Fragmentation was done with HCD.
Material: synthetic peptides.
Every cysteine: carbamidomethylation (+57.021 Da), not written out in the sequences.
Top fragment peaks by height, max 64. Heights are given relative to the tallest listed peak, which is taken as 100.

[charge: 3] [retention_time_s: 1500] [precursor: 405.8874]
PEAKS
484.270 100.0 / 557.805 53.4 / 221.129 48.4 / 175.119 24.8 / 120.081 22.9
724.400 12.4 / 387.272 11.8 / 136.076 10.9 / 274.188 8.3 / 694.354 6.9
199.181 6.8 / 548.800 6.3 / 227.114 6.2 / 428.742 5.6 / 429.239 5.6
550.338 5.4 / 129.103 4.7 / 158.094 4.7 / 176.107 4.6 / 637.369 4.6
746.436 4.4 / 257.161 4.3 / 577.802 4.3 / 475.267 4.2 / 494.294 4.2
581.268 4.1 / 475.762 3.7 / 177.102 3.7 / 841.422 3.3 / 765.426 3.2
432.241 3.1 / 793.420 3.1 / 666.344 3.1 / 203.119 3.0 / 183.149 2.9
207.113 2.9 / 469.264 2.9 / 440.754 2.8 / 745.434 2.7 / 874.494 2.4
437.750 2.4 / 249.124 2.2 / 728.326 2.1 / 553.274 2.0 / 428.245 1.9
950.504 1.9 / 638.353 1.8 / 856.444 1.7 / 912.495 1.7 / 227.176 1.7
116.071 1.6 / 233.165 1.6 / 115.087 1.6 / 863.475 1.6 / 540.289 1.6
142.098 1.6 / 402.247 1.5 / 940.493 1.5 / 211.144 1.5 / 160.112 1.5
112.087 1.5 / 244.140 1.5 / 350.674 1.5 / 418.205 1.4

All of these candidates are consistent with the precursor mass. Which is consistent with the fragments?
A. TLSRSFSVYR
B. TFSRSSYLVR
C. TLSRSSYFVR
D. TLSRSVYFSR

Best fit: B
The b and y ions that match come to 2 for A, 10 for B, 3 for C and 2 for D.

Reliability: 99%
Labelled peaks: 112.087 immonium R-NH3; 120.081 immonium F; 136.076 immonium Y; 158.094 y1-NH3; 175.119 y1; 221.129 a2; 244.140 internal SR; 249.124 b2; 257.161 y2-NH3; 274.188 y2; 387.272 y3; 418.205 internal SRSS; 432.241 y7-NH3²⁺; 440.754 y7²⁺; 475.267 y8-H2O²⁺; 475.762 y8-NH3²⁺; 484.270 y8²⁺; 548.800 y9-H2O²⁺; 550.338 y4; 557.805 y9²⁺; 637.369 y5; 724.400 y6; 863.475 y7-NH3; 950.504 y8-NH3